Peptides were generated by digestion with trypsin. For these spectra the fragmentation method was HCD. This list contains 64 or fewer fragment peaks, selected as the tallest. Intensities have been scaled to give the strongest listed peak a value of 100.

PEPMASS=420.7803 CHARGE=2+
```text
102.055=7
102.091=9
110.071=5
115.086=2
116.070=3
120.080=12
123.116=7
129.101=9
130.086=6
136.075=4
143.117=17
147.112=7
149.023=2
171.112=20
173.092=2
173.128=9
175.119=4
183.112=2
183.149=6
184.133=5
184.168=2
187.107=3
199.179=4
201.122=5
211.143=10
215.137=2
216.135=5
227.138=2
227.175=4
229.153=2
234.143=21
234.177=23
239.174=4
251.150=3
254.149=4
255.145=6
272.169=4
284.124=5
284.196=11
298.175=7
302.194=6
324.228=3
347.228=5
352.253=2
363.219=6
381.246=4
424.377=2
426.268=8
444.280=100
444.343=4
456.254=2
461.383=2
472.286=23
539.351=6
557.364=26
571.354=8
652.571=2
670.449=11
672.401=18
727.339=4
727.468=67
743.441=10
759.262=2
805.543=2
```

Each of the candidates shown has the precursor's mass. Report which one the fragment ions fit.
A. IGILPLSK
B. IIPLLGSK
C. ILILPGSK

A, IGILPLSK. The counts of b and y ions that match are 9 for A, 5 for B and 5 for C.

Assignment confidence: confident
Assignments: y4 = 444.280, y7 = 727.468, y5 = 557.364, y2 = 234.143, b2 = 171.112, a2 = 143.117, y6 = 670.449, b3 = 284.196, internal LP = 211.143, y1-H2O = 129.101, internal LS-CO = 173.128, y4-H2O = 426.268, internal PLS = 298.175, y1 = 147.112, y5-H2O = 539.351, internal LP-CO = 183.149, y1-NH3 = 130.086, internal LS = 201.122, y3 = 347.228, y2-H2O = 216.135, internal GILP = 381.246, internal IL-CO = 199.179, internal IL = 227.175, internal ILP = 324.228, internal LS-H2O = 183.112